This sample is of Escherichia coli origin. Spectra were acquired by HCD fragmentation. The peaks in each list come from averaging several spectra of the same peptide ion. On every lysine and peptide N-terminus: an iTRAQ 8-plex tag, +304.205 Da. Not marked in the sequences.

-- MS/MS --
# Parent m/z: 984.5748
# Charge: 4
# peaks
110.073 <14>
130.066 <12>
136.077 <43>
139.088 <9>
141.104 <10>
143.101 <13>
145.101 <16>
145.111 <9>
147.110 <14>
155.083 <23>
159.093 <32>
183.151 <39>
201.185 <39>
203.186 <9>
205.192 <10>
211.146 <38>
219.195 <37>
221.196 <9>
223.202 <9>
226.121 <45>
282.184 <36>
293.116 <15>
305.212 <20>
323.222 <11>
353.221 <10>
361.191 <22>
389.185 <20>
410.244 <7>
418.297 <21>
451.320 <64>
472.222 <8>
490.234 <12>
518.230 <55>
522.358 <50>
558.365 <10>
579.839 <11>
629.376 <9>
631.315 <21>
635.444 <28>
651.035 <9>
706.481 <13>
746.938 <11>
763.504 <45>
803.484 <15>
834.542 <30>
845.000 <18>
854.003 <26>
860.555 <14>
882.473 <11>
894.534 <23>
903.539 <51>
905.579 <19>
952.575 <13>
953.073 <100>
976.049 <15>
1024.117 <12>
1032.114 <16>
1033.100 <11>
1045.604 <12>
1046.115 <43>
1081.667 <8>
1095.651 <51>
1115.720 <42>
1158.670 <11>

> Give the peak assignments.
ion	m/z
b12^2	953.073
y1	451.320
internal-PGAYE	518.230
b14^2	1095.651
b11^2	903.539
y2	522.358
y5	763.504
internal-PGA	226.121
imm Y	136.077
b13^2	1046.115
y9	1115.720
internal-LP-CO	183.151
internal-LP	211.146
internal-PLA	282.184
imm W	159.093
y6	834.542
y3	635.444
b10^2	854.003
internal-PG	155.083
b11-H2O^2	894.534
internal-PGAYEL	631.315
b1	418.297
cleaved tag	305.212
internal-PGAY	389.185
y7	905.579
b10-H2O^2	845.000
b9^2	803.484
internal-YE	293.116
y4	706.481
b8^2	746.938
y9^2	558.365
internal-PLAA	353.221
internal-PLAAG	410.244

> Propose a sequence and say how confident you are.
IGQVKDENITVVWVPGAYELPLAAGALAK - high, 99%

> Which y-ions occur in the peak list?
y1, y2, y3, y4, y5, y6, y7 and y9.

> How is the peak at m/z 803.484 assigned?
At m/z 803.484 the ion is b9^2, which denotes the first 9 residues (IGQVKDENI), charge 2+.